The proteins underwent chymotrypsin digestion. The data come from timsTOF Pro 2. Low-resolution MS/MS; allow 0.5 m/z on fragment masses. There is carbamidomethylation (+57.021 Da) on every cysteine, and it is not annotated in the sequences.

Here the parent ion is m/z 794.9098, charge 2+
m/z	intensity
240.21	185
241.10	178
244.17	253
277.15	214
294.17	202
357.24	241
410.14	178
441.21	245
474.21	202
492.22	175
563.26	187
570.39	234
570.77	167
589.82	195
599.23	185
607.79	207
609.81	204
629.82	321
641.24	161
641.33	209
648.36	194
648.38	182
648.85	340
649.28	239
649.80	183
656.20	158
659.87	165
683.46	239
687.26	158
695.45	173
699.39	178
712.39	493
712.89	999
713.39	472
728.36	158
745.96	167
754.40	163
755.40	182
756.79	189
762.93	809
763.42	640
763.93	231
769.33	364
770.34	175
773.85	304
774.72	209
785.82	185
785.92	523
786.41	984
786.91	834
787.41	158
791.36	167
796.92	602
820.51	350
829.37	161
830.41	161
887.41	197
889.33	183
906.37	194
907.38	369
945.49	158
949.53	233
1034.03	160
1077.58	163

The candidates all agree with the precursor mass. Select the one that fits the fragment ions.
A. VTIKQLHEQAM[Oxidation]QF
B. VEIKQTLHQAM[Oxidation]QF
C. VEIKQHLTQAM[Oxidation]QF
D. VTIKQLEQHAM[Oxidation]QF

(A)

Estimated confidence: 99%
Identified fragments: y2-NH3 277.15, y2 294.17, y3 441.21, b5 570.39, b6 683.46, b12^2+ 712.39, y6 769.33, y6 isotope 770.34, prec-H2O^2+ 785.92, b7 820.51, y7-NH3 889.33, y7 906.37, b8 949.53, b9 1077.58